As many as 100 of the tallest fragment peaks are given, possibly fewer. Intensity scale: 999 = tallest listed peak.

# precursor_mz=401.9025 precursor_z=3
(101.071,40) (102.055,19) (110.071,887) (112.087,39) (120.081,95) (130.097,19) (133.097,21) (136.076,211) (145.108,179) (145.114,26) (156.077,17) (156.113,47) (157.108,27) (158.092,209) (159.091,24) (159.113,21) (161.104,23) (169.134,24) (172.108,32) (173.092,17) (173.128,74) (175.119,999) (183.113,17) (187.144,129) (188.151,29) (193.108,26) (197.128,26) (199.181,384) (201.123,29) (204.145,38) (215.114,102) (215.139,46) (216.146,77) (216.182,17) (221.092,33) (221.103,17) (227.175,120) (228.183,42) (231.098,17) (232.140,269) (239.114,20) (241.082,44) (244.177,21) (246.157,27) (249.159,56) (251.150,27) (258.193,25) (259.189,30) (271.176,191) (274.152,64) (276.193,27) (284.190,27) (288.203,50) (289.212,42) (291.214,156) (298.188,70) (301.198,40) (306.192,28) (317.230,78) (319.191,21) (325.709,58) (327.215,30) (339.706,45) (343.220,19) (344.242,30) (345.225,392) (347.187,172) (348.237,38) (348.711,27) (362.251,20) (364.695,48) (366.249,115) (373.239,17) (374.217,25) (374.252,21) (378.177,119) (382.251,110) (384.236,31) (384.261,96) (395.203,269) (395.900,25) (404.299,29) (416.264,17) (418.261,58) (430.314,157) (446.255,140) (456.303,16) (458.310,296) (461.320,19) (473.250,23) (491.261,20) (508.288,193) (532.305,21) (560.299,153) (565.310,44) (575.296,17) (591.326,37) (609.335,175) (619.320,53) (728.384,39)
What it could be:
1) [iTRAQ4plex]-SLLHTLYGR	99%
Modifications: an iTRAQ 4-plex tag on the N-terminus
Theoretical neutral mass: 1202.6893 Da
Precursor mass error: -3.0 ppm
Backbone bonds with an ion: 7 of 8
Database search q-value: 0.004
Species: Mus musculus
Measured neutral mass: 1202.686 Da
Order not fixed by the main ion series: Y7-G8
Ions assigned:
Imm-H	110.071
Imm-R-NH3	112.087
Imm-Y	136.076
whole tag	145.108
y1-H2O+	157.108
y1-NH3+	158.092
y1+	175.119
int. TL-CO	187.144
int. TL-H2O	197.128
int. LL-CO	199.181
a1+	204.145
y2-NH3+	215.114
int. TL	215.139
int. YG	221.092
int. HT-H2O	221.103
int. LL	227.175
b1+	232.140
int. HT	239.114
int. LH	251.150
b4++	298.188
a2+	317.230
b2-H2O+	327.215
b5-H2O++	339.706
b2+	345.225
b5++	348.711
y6-H2O++	364.695
y3-NH3+	378.177
y3+	395.203
precursor-H2O+++	395.900
a3+	430.314
b3+	458.310
y4-NH3+	491.261
y4+	508.288
y5-H2O+	591.326
y5+	609.335
y6-H2O+	728.384

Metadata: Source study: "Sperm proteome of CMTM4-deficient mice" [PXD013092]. Derived from Mus musculus. Sample details: material: sperm; itraq mix: Cmtm4 knockout and wild type. The peptides come from proteins digested with trypsin. What were the spectra measured on? Q Exactive.